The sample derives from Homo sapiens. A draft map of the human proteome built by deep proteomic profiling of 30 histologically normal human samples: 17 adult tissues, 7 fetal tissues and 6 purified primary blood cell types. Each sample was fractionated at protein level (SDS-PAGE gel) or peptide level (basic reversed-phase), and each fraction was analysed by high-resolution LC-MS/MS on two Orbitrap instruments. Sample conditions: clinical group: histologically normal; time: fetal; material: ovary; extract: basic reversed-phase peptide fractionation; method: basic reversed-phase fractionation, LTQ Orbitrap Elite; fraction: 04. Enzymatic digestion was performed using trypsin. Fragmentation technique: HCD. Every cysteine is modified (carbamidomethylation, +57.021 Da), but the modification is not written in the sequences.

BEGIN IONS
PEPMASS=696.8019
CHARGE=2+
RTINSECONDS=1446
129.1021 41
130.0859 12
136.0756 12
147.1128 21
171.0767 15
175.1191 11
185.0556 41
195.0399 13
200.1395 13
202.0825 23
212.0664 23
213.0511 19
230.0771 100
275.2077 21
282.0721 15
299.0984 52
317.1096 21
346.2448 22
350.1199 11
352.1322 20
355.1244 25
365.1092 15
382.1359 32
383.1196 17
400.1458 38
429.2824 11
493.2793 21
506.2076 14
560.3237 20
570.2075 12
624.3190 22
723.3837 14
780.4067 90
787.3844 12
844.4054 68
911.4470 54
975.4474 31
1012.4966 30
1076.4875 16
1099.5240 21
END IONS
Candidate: DNSTMGYMM[Oxidation]AKK
Est. probability: 95%
Other contenders: DNSTMGYM[Oxidation]MAKK (5%)
Positional isomers that this scan does not fully resolve.
Error: +0.6 ppm; Matched intensity: 81%; Residues the ladder does not order: D1-N2
Marked peaks, assuming the first: 230.0771 (b2+) | 780.4067 (y7-CH4SO+) | 844.4054 (y7+) | 911.4470 (y8-CH4SO+) | 299.0984 (b3-H2O+) | 129.1021 (y1-H2O+) | 400.1458 (b4-H2O+) | 975.4474 (y8+) | 1012.4966 (y9-CH4SO+) | 202.0825 (a2+) | 212.0664 (b2-H2O+) | 624.3190 (y5+) | 346.2448 (y3+) | 317.1096 (b3+) | 147.1128 (y1+) | 275.2077 (y2+) | 1099.5240 (y10-CH4SO+) | 493.2793 (y4+) | 560.3237 (y5-CH4SO+) | 352.1322 (int. MGY) | 213.0511 (b2-NH3+) | 1076.4875 (y9+) | 723.3837 (y6-CH4SO+) | 200.1395 (int. AK) | 136.0756 (immonium Y) | 787.3844 (y6+) | 130.0859 (y1-NH3+) | 350.1199 (int. MM[Oxidation]A) | 429.2824 (y4-CH4SO+)